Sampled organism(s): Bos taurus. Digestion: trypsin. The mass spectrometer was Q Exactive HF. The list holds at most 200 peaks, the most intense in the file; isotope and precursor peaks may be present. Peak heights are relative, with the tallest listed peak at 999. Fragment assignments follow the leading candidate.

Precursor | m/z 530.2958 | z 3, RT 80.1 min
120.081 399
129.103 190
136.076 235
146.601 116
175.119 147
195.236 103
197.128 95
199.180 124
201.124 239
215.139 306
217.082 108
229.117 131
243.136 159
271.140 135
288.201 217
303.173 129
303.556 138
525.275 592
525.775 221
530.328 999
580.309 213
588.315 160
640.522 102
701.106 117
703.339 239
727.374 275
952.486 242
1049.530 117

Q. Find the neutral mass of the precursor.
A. The neutral mass is 1587.866 Da, from (m/z − 1.00728) × 3.

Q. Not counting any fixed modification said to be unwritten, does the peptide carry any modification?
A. None.

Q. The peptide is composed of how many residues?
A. The peptide has 13 residues.

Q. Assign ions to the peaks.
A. 175.119 y1 +R; 288.201 y2 +I; 580.309 y4 +YE; 727.374 y5 +F; 952.486 y7 +PQ; 1049.530 y8 +P; 525.275 y8++; 243.136 b2 +EI; 215.139 a2; 120.081 imm(F); 136.076 imm(Y); 525.775 y8++ isotope

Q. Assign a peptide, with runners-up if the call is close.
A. EILLAPPQFYEIR (0.99)

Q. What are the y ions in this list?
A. y1, y2, y4, y5, y7 and y8.

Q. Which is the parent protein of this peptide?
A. Acyl-coenzyme A diphosphatase NUDT19 (NUDT19, A0A3Q1M899), residues 253 to 265.